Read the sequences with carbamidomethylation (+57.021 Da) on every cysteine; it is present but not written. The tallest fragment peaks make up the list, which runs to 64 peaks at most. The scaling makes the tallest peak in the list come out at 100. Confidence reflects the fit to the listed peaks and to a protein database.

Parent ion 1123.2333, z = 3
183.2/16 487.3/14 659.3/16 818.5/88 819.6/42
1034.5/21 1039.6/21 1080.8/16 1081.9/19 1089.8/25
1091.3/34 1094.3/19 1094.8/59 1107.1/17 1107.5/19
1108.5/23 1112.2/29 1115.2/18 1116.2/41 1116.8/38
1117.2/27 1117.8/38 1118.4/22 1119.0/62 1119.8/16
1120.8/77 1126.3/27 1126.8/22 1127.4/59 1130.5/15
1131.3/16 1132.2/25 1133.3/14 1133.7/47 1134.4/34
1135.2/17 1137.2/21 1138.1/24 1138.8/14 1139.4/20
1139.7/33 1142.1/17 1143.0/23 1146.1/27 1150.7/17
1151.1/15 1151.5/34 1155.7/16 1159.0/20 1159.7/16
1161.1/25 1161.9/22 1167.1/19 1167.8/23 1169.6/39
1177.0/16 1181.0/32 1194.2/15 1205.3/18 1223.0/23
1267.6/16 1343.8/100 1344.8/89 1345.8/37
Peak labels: [(818.5, "y_8"), (1133.7, "y_11 +TTI"), (1343.8, "y_13 +PI"), (487.3, "b_3 +WNW"), (1267.6, "b_11"), (1150.7, "b_10-18"), (1159.7, "b_21-18^2"), (819.6, "y_8 13C"), (1344.8, "y_13 13C")]
Top hit: WNWVDDAPALVEGEEVDVPITTIPVSVTMGK, low

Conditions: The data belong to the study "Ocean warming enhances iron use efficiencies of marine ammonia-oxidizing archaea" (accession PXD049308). Sample organism: Nitrosopumilus maritimus SCM1. Sample details: strain: SCM1; material: whole cells; medium: trace metal clean medium with 1 mM ammonia. enzyme=trypsin. Instrument: Orbitrap Fusion. Low-resolution MS/MS; allow 0.5 m/z on fragment masses.